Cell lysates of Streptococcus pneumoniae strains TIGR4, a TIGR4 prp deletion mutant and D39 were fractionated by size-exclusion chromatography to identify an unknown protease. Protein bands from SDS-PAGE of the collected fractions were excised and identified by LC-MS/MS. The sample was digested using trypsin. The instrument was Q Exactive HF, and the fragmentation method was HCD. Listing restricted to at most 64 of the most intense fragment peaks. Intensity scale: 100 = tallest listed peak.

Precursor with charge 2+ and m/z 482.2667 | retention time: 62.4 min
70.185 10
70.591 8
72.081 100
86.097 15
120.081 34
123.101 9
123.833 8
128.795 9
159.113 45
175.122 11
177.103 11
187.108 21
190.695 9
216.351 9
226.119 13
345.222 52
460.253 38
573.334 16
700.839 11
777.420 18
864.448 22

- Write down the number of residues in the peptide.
  Peptide length = 9 residues.

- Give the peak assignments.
  V immonium 72.081; y3 345.222; a2 159.113; y4 460.253; F immonium 120.081; y8 864.448; b2 187.108; y7 777.420; y5 573.334; L/I immonium 86.097; b3-H2O 226.119; y1 175.122

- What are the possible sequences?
  VSGFIDLGR
ID confidence: near certain, 99%

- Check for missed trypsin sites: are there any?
  None present.

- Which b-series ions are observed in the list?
  b2.